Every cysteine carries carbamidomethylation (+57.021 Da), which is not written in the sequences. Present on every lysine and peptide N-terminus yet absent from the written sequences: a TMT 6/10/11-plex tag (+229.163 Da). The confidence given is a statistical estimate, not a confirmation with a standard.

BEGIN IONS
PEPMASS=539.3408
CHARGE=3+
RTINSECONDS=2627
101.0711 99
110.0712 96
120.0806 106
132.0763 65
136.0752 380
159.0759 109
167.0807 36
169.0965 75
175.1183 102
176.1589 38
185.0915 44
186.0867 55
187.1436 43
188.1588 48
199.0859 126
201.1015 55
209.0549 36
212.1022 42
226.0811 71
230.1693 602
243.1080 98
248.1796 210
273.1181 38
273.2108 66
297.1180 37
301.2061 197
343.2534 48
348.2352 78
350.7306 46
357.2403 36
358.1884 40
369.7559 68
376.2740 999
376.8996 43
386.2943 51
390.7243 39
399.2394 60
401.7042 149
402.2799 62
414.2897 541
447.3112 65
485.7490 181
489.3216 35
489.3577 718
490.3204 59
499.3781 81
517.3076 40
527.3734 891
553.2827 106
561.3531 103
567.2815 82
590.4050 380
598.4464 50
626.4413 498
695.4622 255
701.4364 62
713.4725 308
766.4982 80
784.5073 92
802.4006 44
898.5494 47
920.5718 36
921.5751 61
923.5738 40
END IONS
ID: ALLVSANQTLK
Match probability: 99%
Mods: only the fixed ones
Calculated monoisotopic mass: 1615.0074 Da
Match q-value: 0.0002
Source protein: Ubiquitin carboxyl-terminal hydrolase 48 (Usp48, Q3V0C5)
Protein positions: 963-973
Residues whose order the peaks leave open: none
Explained peaks: {"376.2740": "y1", "489.3577": "y2", "590.4050": "y3", "301.2061": "b1", "414.2897": "b2", "527.3734": "b3", "626.4413": "b4", "713.4725": "b5", "784.5073": "b6", "898.5494": "b7", "701.4364": "y4-NH3", "350.7306": "y4-H2O 2+", "695.4622": "b5-H2O", "766.4982": "b6-H2O", "273.2108": "a1", "386.2943": "a2", "499.3781": "a3", "598.4464": "a4", "159.0759": "int(SA)", "186.0867": "int(AN)", "243.1080": "int(NQ)", "273.1181": "int(SAN)", "101.0711": "Imm-Q", "230.1693": "cleaved tag"}

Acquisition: Organism of origin: Mus musculus. Conditions of this sample: material: CD4+ T cell blasts; extract: streptavidin affinity purification; mixed: p110δ-AviTag vs control pull-down, unstimulated vs TCR-stimulated. The peptides come from proteins digested with trypsin. Mass spectrometer Q Exactive Plus, fragmentation HCD.